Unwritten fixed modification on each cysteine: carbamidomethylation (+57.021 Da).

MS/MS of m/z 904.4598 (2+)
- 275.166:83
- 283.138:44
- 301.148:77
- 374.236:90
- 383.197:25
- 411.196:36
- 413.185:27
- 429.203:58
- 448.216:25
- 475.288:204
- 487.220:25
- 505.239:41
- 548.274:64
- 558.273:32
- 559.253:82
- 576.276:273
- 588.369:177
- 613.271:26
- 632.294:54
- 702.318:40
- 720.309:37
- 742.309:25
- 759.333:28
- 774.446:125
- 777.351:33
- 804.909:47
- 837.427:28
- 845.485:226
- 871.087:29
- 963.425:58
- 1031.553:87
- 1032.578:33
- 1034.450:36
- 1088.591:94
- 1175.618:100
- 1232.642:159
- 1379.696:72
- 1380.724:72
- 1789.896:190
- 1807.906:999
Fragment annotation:
1807.91 → parent
576.28 → b(6)
845.49 → y(7)
475.29 → y(4)
588.37 → y(5)
1232.64 → y(11)
774.45 → y(6)
1175.62 → y(10)
1088.59 → y(9)
374.24 → y(3)
1031.55 → y(8)
275.17 → y(2)
559.25 → b(6)-NH3
301.15 → b(4)
1379.70 → y(12)
429.20 → b(5)
963.43 → b(10)
804.91 → y(14)++
283.14 → b(4)-H2O
702.32 → b(8)-H2O
411.20 → b(5)-H2O
1034.45 → b(11)
777.35 → b(9)
558.27 → b(6)-H2O
759.33 → b(9)-H2O
448.22 → int(ATQF)
Candidate sequences:
#1 AGATQFGSGWAWLTVQK 99%
PTMs: none; Molecular formula: C84H122N22O23; Mass error: -0.1 ppm; Order not shown by the fragments: A1-A3, Q16-K17

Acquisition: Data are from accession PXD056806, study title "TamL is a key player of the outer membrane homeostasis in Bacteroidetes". Sample organism: Flavobacterium johnsoniae. Experimental condition: medium: CYE medium. The protease here was trypsin. Instrument = timsTOF Pro.